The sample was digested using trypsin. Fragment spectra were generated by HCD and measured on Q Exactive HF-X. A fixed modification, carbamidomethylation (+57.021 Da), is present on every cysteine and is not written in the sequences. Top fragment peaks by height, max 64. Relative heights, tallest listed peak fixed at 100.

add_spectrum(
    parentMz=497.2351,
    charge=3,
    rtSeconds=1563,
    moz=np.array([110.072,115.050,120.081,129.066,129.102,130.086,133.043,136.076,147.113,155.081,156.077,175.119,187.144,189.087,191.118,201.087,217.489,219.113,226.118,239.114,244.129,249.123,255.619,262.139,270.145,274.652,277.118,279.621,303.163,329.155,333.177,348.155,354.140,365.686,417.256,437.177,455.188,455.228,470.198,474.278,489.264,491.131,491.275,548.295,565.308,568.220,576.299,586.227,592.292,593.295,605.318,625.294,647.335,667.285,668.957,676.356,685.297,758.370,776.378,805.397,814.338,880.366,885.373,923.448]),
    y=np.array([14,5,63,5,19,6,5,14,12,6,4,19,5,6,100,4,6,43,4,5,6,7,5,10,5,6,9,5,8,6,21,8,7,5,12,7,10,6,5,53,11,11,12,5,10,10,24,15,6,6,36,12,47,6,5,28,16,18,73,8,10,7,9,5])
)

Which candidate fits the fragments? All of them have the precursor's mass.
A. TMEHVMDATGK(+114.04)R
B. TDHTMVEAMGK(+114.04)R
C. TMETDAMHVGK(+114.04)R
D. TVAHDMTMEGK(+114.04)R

TDHTMVEAMGK(+114.04)R, labeled B.

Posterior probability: 99%
Ion assignments: [(474.278, "y3"), (605.318, "y4"), (676.356, "y5"), (175.119, "y1"), (685.297, "b6"), (586.227, "b5"), (110.072, "immonium H"), (417.256, "y2"), (568.220, "b5-H2O"), (814.338, "b7"), (455.188, "b4"), (885.373, "b8"), (805.397, "y6"), (303.163, "y4++"), (437.177, "b4-H2O"), (354.140, "b3"), (667.285, "b6-H2O"), (189.087, "a2")]
Probably co-isolated: AFEASGVADK, charge 2, m/z 497.75; its peaks: y1 147.113, b2 219.113, y2 262.139, y3 333.177, b3 348.155, y5 489.264, y6 576.299, y7 647.335, y8 776.378, y9 923.448